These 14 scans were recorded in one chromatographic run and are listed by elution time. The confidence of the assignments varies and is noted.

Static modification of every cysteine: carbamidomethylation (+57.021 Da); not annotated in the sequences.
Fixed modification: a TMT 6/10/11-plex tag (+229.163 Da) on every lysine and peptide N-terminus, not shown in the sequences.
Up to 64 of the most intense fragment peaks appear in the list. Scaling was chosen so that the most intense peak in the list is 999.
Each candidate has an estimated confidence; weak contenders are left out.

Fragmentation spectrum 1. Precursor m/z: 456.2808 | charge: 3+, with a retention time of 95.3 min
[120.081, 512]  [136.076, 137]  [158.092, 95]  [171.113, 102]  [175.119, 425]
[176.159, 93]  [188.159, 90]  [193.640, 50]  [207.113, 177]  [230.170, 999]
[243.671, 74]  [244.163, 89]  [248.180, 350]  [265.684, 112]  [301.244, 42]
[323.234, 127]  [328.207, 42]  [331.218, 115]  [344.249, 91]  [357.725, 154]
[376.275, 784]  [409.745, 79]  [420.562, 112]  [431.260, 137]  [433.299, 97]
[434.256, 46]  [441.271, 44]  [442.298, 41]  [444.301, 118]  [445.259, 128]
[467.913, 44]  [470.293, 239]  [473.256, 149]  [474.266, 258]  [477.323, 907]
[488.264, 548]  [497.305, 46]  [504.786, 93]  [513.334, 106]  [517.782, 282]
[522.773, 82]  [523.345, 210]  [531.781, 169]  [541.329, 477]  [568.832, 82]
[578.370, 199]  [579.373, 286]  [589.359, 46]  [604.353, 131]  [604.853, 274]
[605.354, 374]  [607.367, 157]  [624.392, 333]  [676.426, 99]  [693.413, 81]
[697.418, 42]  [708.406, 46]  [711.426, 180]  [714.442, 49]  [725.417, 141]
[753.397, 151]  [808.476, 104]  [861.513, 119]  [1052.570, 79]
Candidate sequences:
- RTAPSFTK via the M+1 peak, probability 99%
Peak assignments:
* 120.081 = immonium F
* 193.640 = b1^2
* 230.170 = cleaved tag
* 244.163 = b2^2
* 328.207 = b4^2
* 376.275 = y1
* 445.259 = b6^2
* 470.293 = b2-NH3
* 477.323 = y2
* 541.329 = b3-NH3
* 607.367 = y3-NH3
* 624.392 = y3
* 693.413 = y4-H2O
* 711.426 = y4
* 725.417 = b5-NH3
* 808.476 = y5

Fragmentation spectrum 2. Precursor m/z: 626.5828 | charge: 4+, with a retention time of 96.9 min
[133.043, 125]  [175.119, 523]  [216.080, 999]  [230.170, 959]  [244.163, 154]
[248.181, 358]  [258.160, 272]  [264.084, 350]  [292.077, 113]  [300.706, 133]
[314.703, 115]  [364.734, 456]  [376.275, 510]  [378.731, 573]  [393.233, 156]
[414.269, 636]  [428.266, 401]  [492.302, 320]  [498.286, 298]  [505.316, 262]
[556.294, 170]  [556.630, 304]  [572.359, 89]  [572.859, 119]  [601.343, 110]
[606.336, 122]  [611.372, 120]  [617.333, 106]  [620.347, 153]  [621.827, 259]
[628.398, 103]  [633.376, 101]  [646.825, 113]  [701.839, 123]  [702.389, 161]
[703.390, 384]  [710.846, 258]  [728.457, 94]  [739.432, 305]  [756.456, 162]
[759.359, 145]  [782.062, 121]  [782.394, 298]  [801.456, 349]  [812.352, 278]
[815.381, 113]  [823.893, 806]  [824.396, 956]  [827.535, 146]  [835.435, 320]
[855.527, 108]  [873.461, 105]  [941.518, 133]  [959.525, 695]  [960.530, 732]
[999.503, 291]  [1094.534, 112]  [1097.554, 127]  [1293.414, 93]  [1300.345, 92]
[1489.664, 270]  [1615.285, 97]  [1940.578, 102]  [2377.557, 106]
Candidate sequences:
- RELQVPEENRADSQDEK via the M+2 peak, probability 99%
Peak assignments:
* 230.170 = cleaved tag
* 258.160 = b2^2
* 314.703 = b3^2
* 376.275 = y1
* 378.731 = b4^2
* 428.266 = b5^2
* 498.286 = b2-NH3
* 505.316 = y2
* 556.294 = b12^3
* 556.630 = b12^3 isotope
* 611.372 = b3-NH3
* 620.347 = y3
* 621.827 = parent-NH3^4
* 628.398 = b3
* 701.839 = y10-H2O^2
* 710.846 = y10^2
* 728.457 = a4
* 739.432 = b4-NH3
* 756.456 = b4
* 815.381 = y12-NH3^2
* 823.893 = y12^2
* 824.396 = y12^2 isotope
* 827.535 = a5
* 835.435 = y5
* 855.527 = b5

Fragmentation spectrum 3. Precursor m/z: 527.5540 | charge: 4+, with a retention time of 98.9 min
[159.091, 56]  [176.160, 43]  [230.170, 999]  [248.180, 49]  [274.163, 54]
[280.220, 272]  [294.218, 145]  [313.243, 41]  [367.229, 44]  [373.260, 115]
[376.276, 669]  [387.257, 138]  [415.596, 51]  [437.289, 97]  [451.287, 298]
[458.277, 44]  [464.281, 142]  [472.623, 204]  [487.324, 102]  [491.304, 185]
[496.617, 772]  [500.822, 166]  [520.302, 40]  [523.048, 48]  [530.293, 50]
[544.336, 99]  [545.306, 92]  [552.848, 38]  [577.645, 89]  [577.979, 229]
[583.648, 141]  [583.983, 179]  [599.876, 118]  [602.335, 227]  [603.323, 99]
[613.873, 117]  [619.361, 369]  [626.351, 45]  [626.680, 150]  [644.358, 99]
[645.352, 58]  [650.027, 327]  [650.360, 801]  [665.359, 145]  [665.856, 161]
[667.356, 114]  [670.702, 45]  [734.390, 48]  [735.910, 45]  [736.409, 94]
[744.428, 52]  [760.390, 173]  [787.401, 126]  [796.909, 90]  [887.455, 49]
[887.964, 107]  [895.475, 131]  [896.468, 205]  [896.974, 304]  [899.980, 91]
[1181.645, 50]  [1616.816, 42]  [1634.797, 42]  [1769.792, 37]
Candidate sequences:
- KWQVSREDQDK via the M+1 peak, probability 99%
Peak assignments:
* 159.091 = immonium W
* 230.170 = cleaved tag
* 294.218 = b1^2
* 376.276 = y1
* 387.257 = b2^2
* 451.287 = b3^2
* 458.277 = b7^3
* 491.304 = y2
* 496.617 = b8^3
* 500.822 = b4^2
* 523.048 = parent-NH3^4
* 544.336 = b5^2
* 577.645 = b10^3
* 577.979 = b10^3 isotope
* 602.335 = y3-NH3
* 603.323 = y8^2
* 613.873 = b6-NH3^2
* 619.361 = y3
* 667.356 = y9^2
* 734.390 = y4
* 735.910 = b8-NH3^2
* 736.409 = b8-NH3^2 isotope
* 744.428 = b8^2
* 760.390 = y10^2

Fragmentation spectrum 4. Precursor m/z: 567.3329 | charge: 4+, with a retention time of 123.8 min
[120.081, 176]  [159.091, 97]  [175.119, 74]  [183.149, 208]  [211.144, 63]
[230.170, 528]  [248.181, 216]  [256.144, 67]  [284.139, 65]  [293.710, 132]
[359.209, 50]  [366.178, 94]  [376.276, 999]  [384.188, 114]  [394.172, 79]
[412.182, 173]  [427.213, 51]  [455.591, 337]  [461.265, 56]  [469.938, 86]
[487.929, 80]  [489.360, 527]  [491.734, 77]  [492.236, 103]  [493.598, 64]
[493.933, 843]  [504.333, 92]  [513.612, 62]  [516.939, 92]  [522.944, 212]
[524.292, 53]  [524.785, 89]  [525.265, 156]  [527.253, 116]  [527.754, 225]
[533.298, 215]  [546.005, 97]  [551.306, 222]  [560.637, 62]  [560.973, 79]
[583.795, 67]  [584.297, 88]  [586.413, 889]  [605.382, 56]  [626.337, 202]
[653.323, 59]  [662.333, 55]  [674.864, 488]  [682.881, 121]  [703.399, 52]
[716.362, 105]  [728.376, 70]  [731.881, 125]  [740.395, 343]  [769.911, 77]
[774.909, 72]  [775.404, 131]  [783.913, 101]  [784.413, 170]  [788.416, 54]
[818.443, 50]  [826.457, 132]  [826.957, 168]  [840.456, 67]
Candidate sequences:
- RETEFKDDSLPIK via the M+1 peak, probability 98%
Peak assignments:
* 120.081 = immonium F
* 183.149 = LP-CO internal
* 211.144 = LP internal
* 230.170 = cleaved tag
* 293.710 = y3^2
* 376.276 = y1
* 455.591 = b7^3
* 489.360 = y2
* 493.933 = b8^3
* 522.944 = b9^3
* 560.637 = b10^3
* 560.973 = b10^3 isotope
* 586.413 = y3
* 682.881 = b7^2
* 728.376 = b4-NH3
* 731.881 = b8-NH3^2
* 740.395 = b8^2
* 774.909 = b9-H2O^2
* 775.404 = b9-NH3^2
* 783.913 = b9^2
* 784.413 = b9^2 isotope
* 840.456 = b10^2

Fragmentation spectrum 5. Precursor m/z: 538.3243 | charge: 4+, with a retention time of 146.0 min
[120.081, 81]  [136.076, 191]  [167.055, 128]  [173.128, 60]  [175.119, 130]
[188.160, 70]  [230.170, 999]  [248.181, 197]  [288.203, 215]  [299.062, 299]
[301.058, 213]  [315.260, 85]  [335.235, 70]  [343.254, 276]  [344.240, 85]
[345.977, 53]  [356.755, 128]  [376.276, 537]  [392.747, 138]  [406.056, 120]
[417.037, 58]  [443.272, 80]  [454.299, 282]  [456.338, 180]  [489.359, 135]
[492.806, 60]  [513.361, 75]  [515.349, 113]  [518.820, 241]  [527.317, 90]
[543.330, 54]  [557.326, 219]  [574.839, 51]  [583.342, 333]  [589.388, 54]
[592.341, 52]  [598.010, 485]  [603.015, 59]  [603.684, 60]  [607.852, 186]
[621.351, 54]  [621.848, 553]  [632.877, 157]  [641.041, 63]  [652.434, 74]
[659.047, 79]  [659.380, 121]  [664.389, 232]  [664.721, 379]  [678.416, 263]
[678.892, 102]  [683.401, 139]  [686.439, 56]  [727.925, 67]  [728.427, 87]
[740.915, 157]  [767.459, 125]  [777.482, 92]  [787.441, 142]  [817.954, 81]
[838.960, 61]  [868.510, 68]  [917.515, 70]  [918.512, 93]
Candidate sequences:
- LIGRDTVEEIVYRK via the M+1 peak, probability 99%
Peak assignments:
* 136.076 = immonium Y
* 230.170 = cleaved tag
* 315.260 = a1
* 335.235 = b4^2
* 343.254 = b1
* 376.276 = y1
* 392.747 = b5^2
* 443.272 = b6^2
* 454.299 = y5^2
* 456.338 = b2
* 492.806 = b7^2
* 513.361 = b3
* 515.349 = y2-NH3
* 518.820 = y6^2
* 557.326 = b8^2
* 583.342 = y7^2
* 603.015 = y13^3
* 621.848 = b9^2
* 632.877 = y8^2
* 652.434 = b4-NH3
* 678.416 = y3-NH3
* 683.401 = y9^2
* 727.925 = b11^2
* 728.427 = b11^2 isotope
* 740.915 = y10^2
* 767.459 = b5-NH3
* 777.482 = y4-NH3
* 838.960 = y12-NH3^2
* 868.510 = b6-NH3

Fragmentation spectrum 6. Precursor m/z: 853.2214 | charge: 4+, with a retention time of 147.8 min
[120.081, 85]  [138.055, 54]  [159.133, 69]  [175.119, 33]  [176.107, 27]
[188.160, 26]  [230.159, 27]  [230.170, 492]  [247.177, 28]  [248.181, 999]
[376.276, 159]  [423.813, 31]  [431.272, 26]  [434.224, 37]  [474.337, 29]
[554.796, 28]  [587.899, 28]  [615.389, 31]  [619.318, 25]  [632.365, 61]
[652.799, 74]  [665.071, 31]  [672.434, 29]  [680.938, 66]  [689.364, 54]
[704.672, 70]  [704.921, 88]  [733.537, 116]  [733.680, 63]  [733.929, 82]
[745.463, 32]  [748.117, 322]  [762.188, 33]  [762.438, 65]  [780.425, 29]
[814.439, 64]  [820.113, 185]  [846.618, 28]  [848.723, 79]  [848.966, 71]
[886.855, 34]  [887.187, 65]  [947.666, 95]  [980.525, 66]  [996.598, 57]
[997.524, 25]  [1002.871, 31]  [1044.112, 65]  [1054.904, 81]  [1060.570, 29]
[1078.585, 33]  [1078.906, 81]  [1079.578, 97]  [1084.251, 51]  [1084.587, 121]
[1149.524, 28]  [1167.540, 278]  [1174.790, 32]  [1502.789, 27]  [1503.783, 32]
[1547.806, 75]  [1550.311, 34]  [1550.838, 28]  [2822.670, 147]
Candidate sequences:
- FTDDDKTDHLSWEWNLTIKK via the M+1 peak, probability 90%
Peak assignments:
* 120.081 = immonium F
* 230.170 = cleaved tag
* 376.276 = y1
* 423.813 = y3^2
* 474.337 = y4^2
* 587.899 = y6^2
* 672.434 = y7-NH3^2
* 680.938 = y7^2
* 733.537 = y2
* 745.463 = y8^2
* 846.618 = y3
* 848.723 = parent-NH3^4
* 848.966 = parent-NH3^4 isotope
* 947.666 = y4
* 1174.790 = y6

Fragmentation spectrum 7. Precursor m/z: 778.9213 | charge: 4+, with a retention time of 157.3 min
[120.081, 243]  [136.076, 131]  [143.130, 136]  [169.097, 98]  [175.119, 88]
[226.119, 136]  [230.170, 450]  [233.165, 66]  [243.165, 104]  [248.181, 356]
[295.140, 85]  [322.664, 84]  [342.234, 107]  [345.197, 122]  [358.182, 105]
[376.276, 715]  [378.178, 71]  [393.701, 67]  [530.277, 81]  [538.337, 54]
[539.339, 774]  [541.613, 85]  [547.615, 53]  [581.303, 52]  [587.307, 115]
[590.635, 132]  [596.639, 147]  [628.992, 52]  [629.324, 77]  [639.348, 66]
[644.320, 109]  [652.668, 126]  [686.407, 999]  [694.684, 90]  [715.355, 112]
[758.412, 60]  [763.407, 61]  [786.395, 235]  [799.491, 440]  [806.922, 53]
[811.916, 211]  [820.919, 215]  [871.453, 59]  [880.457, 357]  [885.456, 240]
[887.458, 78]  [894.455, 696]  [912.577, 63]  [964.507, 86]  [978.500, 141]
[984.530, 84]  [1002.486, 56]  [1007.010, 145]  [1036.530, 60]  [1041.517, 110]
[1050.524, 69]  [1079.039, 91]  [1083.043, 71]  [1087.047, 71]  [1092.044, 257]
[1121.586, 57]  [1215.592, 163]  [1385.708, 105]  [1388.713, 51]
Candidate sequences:
- N[Deamidated]GQNAAVVHRFESFPAGSTLIFYK, probability 99%
Peak assignments:
* 120.081 = immonium F
* 136.076 = immonium Y
* 169.097 = PA internal
* 226.119 = PAG internal
* 230.170 = cleaved tag
* 345.197 = b1
* 376.276 = y1
* 530.277 = b3
* 539.339 = y2
* 547.615 = b13^3
* 596.639 = b14^3
* 628.992 = b15^3
* 629.324 = b15^3 isotope
* 639.348 = b10^2
* 644.320 = b4
* 652.668 = b16^3
* 686.407 = y3
* 715.355 = b5
* 786.395 = b6
* 799.491 = y4
* 811.916 = b13-H2O^2
* 820.919 = b13^2
* 885.456 = b7
* 894.455 = b14^2
* 912.577 = y5
* 978.500 = b16^2
* 984.530 = b8
* 1007.010 = b17^2
* 1041.517 = b18-H2O^2
* 1050.524 = b18^2
* 1092.044 = b19-H2O^2
* 1121.586 = b9

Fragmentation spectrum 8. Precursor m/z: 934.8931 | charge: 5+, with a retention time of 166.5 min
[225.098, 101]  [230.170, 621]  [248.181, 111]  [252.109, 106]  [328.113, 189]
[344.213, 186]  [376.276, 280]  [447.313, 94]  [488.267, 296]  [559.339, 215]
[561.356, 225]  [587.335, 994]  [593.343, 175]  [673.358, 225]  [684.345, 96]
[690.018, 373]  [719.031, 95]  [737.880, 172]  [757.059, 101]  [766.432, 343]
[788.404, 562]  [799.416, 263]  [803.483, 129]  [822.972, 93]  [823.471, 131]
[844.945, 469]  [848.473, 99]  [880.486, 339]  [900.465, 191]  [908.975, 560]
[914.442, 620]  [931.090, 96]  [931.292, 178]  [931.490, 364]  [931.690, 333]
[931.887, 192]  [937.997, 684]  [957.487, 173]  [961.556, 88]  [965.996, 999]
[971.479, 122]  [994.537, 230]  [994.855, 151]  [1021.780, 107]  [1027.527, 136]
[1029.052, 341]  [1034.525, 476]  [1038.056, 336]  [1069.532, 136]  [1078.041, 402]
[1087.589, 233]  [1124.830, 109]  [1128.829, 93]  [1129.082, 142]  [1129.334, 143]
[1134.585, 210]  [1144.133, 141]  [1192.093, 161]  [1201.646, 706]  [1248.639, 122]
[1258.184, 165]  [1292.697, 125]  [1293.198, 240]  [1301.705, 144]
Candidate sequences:
- NSGVPDDIFKLDDLSVLDLSHNQLTECPRELENAK via the M+1 peak, probability 99%
Peak assignments:
* 225.098 = SH internal
* 230.170 = cleaved tag
* 252.109 = HN internal
* 328.113 = PDD internal
* 344.213 = b1
* 376.276 = y1
* 447.313 = y2
* 488.267 = b3
* 559.339 = a4
* 561.356 = y3
* 587.335 = b4
* 593.343 = y8^2
* 673.358 = y9^2
* 690.018 = y15^3
* 719.031 = y16^3
* 737.880 = y10^2
* 766.432 = b10^2
* 788.404 = y11^2
* 799.416 = b6
* 803.483 = y5
* 822.972 = b11^2
* 823.471 = b11^2 isotope
* 844.945 = y12^2
* 880.486 = b12^2
* 900.465 = y13-NH3^2
* 908.975 = y13^2
* 914.442 = b7
* 931.090 = parent-H2O^5
* 931.292 = parent-NH3^5
* 931.490 = parent-NH3^5 isotope
* 931.690 = parent-NH3^5 2nd isotope
* 931.887 = parent-NH3^5 3rd isotope
* 937.997 = b13^2
* 957.487 = y14-NH3^2
* 965.996 = y14^2
* 994.537 = b14^2
* 1027.527 = b8
* 1029.052 = b15-H2O^2
* 1034.525 = y15^2
* 1038.056 = b15^2
* 1069.532 = y16-NH3^2
* 1078.041 = y16^2
* 1087.589 = b16^2
* 1134.585 = y17^2
* 1144.133 = b17^2
* 1192.093 = y18^2
* 1201.646 = b18^2
* 1248.639 = y19^2
* 1258.184 = b19^2
* 1292.697 = b20-H2O^2
* 1293.198 = b20-NH3^2
* 1301.705 = b20^2

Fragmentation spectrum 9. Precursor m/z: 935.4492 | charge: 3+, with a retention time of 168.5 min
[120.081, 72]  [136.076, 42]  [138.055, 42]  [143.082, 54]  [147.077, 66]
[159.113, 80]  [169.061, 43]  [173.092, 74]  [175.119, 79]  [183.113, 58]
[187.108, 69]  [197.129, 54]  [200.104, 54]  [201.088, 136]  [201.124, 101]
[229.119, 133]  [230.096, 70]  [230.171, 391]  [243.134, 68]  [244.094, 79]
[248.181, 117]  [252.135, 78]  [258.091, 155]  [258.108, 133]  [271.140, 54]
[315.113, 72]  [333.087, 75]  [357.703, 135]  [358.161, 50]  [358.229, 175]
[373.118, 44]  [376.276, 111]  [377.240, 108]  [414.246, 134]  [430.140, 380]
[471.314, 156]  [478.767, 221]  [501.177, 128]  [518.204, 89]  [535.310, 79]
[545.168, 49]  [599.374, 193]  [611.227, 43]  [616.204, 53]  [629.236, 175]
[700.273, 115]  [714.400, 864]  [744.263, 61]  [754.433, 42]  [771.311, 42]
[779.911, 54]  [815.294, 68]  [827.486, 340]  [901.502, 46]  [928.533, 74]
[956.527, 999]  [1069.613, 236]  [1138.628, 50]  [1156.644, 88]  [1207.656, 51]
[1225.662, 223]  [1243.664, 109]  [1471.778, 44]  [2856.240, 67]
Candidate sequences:
- QIQDMTPLSEQEM[Oxidation]NAHLAEESR via the M+2 peak, probability 80%
Peak assignments:
* 175.119 = y1
* 230.171 = cleaved tag
* 358.229 = b1
* 471.314 = b2
* 599.374 = b3
* 714.400 = b4
* 1243.664 = b9

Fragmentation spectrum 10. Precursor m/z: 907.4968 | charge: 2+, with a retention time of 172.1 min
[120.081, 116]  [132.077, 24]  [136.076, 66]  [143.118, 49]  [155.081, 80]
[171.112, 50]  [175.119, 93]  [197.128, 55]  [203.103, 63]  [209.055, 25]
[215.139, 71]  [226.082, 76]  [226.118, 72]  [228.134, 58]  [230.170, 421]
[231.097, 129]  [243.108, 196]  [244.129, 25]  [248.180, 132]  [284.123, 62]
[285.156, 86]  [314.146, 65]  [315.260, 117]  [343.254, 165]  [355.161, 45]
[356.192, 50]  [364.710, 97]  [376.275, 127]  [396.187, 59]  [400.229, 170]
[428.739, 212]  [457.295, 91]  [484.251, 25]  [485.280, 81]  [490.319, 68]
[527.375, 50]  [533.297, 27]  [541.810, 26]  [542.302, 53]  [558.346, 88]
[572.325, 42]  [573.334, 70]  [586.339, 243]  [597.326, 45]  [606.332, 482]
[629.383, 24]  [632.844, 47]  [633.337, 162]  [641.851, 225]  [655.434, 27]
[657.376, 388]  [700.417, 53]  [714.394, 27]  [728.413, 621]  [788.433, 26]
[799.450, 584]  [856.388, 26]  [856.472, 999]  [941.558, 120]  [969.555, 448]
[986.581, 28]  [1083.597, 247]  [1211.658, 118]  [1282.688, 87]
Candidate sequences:
- LNEAAAGLNQAATELV, probability 99%
Peak assignments:
* 143.118 = GL-CO internal
* 171.112 = GL internal
* 203.103 = TE-CO internal
* 226.118 = AAT-H2O internal
* 228.134 = LN internal
* 230.170 = cleaved tag
* 231.097 = TE internal
* 243.108 = NQ internal
* 244.129 = AAT internal
* 285.156 = GLN internal
* 314.146 = NQA internal
* 315.260 = a1
* 343.254 = b1
* 356.192 = LNQ internal
* 457.295 = b2
* 558.346 = a3
* 586.339 = b3
* 629.383 = a4
* 657.376 = b4
* 700.417 = a5
* 728.413 = b5
* 799.450 = b6
* 856.472 = b7
* 941.558 = a8
* 969.555 = b8
* 1083.597 = b9
* 1211.658 = b10
* 1282.688 = b11

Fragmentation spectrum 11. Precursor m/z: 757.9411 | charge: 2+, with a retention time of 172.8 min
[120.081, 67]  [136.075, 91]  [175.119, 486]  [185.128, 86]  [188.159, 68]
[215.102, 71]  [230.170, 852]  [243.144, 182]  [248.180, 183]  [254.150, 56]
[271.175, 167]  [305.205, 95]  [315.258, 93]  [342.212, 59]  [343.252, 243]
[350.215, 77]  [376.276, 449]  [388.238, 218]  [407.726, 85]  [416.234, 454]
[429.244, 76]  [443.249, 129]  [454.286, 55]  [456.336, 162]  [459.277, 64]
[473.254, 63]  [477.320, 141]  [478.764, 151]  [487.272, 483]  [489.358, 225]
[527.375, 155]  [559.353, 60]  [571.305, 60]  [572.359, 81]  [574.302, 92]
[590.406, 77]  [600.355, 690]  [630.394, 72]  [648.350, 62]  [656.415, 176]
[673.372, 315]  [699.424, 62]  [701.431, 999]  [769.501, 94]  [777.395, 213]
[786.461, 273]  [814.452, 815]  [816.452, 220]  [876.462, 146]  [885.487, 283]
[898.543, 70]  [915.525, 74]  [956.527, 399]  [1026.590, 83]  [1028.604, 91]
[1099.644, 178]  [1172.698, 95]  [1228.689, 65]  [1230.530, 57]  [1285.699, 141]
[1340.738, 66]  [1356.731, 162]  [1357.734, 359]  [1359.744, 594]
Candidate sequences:
- GEAIVDAALSALR, probability 99%
Peak assignments:
* 175.119 = y1
* 185.128 = AI internal
* 215.102 = VD internal
* 230.170 = cleaved tag
* 271.175 = y2-NH3
* 342.212 = y3-NH3
* 388.238 = a2
* 416.234 = b2
* 429.244 = y4-NH3
* 459.277 = a3
* 487.272 = b3
* 559.353 = y5
* 572.359 = a4
* 600.355 = b4
* 630.394 = y6
* 699.424 = b5
* 701.431 = y7
* 814.452 = b6
* 816.452 = y8
* 885.487 = b7
* 915.525 = y9
* 956.527 = b8
* 1028.604 = y10
* 1099.644 = y11
* 1228.689 = y12

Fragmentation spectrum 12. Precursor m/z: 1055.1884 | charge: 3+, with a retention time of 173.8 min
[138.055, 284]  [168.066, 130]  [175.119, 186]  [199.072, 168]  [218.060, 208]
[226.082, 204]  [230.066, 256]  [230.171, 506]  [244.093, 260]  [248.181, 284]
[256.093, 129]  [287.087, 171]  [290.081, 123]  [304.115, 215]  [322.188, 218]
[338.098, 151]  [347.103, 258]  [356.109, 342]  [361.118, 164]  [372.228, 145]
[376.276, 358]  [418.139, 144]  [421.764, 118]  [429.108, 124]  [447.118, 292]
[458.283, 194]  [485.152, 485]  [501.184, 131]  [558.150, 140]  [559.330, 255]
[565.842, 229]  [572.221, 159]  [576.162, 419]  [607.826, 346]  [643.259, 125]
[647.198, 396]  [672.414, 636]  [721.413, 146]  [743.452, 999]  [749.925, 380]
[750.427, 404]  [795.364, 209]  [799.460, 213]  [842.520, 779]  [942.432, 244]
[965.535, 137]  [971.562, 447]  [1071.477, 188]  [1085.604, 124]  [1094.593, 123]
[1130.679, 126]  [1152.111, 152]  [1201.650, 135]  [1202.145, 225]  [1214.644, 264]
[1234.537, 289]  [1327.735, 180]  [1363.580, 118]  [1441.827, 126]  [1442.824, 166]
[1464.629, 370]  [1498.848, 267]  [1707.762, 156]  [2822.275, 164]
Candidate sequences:
- EVTLAVENELQGSVTEYEFSQEEFR via the M+1 peak, probability 90%
Peak assignments:
* 175.119 = y1
* 230.171 = cleaved tag
* 322.188 = y2
* 458.283 = b2
* 559.330 = b3
* 672.414 = b4
* 743.452 = b5
* 795.364 = y6
* 842.520 = b6
* 942.432 = y7
* 971.562 = b7
* 1071.477 = y8
* 1085.604 = b8
* 1214.644 = b9
* 1234.537 = y9
* 1327.735 = b10
* 1363.580 = y10
* 1464.629 = y11
* 1707.762 = y14

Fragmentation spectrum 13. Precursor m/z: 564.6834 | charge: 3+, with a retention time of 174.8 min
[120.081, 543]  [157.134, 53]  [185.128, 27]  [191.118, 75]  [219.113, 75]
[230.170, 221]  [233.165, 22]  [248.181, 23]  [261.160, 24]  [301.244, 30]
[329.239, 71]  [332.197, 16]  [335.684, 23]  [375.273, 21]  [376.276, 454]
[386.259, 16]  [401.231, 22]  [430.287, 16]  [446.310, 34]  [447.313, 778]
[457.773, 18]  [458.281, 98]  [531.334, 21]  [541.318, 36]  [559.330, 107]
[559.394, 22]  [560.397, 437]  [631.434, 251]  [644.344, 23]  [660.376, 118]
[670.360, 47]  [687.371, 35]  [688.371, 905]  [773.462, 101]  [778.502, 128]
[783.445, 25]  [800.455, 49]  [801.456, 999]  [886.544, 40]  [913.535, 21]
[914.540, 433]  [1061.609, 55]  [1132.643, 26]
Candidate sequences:
- VETELIFALAK, probability 99%
Peak assignments:
* 120.081 = immonium F
* 157.134 = AL-CO internal
* 185.128 = AL internal
* 191.118 = FA-CO internal
* 219.113 = FA internal
* 230.170 = cleaved tag
* 233.165 = IF-CO internal
* 261.160 = IF internal
* 301.244 = a1
* 329.239 = b1
* 332.197 = IFA internal
* 376.276 = y1
* 430.287 = a2
* 447.313 = y2
* 458.281 = b2
* 531.334 = a3
* 541.318 = b3-H2O
* 559.330 = b3
* 560.397 = y3
* 631.434 = y4
* 660.376 = a4
* 670.360 = b4-H2O
* 688.371 = b4
* 773.462 = a5
* 778.502 = y5
* 783.445 = b5-H2O
* 801.456 = b5
* 886.544 = a6
* 914.540 = b6
* 1061.609 = b7
* 1132.643 = b8

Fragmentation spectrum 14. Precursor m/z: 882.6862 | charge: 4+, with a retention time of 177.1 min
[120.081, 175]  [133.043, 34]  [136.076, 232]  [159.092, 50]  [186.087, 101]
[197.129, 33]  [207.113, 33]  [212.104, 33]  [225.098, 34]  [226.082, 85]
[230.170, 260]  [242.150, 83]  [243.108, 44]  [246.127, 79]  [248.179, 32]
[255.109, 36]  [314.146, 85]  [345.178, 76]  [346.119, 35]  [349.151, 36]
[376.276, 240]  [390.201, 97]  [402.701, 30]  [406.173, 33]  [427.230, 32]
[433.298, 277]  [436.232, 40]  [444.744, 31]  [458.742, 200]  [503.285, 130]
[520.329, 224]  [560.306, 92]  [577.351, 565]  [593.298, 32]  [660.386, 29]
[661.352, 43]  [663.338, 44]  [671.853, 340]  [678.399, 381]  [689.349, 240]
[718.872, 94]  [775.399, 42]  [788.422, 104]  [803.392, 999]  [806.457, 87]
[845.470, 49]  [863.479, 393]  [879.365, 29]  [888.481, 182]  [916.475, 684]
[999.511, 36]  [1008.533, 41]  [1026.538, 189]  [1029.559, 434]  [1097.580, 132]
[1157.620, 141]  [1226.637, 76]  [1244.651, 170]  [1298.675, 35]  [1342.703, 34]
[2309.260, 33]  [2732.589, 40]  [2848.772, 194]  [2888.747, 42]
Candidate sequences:
- CLGENILQNAFDGYNACIFAYGQTGSGK via the M+1 peak, probability 98%
Peak assignments:
* 120.081 = immonium F
* 133.043 = immonium C(cam)
* 136.076 = immonium Y
* 186.087 = NA internal
* 230.170 = cleaved tag
* 242.150 = LQ internal
* 243.108 = QN internal
* 314.146 = QNA internal
* 346.119 = NAC internal
* 349.151 = YNA internal
* 376.276 = y1
* 390.201 = b1
* 406.173 = GYNA internal
* 427.230 = LQNA internal
* 433.298 = y2
* 503.285 = b2
* 520.329 = y3
* 560.306 = b3
* 577.351 = y4
* 660.386 = y5-H2O
* 661.352 = a4
* 678.399 = y5
* 689.349 = b4
* 775.399 = a5
* 803.392 = b5
* 806.457 = y6
* 845.470 = y7-H2O
* 863.479 = y7
* 888.481 = a6
* 916.475 = b6
* 1008.533 = y8-H2O
* 1026.538 = y8
* 1029.559 = b7
* 1097.580 = y9
* 1157.620 = b8
* 1226.637 = y10-H2O
* 1244.651 = y10
* 1342.703 = b10

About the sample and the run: Sample source (organism): Homo sapiens. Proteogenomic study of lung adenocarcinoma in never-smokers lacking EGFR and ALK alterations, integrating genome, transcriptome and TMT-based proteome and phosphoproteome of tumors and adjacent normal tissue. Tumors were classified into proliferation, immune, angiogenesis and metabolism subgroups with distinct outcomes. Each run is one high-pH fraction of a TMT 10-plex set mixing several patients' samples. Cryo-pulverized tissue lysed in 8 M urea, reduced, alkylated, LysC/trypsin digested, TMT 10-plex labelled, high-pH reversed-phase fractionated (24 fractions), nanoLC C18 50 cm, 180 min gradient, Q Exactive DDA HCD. Digestion: trypsin. These are HCD spectra acquired on Q Exactive.